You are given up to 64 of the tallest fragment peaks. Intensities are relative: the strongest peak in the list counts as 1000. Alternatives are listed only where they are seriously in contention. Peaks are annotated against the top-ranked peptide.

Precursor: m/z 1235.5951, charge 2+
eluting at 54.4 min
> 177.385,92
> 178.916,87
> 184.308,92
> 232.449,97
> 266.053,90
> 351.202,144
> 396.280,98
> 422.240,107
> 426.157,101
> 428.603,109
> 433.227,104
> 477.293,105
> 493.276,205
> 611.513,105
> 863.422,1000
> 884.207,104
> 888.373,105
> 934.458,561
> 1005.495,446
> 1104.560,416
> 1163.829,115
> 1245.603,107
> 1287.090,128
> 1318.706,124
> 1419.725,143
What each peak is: 351.202 y3; 422.240 y4; 493.276 y5; 863.422 y9; 934.458 y10; 1005.495 y11; 1104.560 y12; 1318.706 y14; 1419.725 y15; 888.373 b9
Interpretation: ALEEGGAMEYTTIVAAPASDAAGFK
How sure: 0.90
Modifications: none
Precursor mass error: +0.9 ppm
Cleavages seen: 10 of 24
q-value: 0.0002
Species: Mycolicibacterium smegmatis

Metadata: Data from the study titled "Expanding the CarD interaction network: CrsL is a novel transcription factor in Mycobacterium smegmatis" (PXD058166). Taxonomy: Mycolicibacterium smegmatis. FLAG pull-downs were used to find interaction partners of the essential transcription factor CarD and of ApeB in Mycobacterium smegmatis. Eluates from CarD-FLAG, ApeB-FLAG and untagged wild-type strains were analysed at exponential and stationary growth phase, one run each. Recorded for this sample: material: cells; genotype: CarD-FLAG; treatment: anhydrotetracycline induction; dose: 1 ng/mL anhydrotetracycline; time: stationary phase (24 h); medium: Middlebrook 7H9 with 0.2% glycerol and 0.05% Tween 80; extract: anti-FLAG immunoprecipitation eluate. Peptides were produced with trypsin as the protease. Instrument: Orbitrap Fusion Lumos (fragmentation by HCD).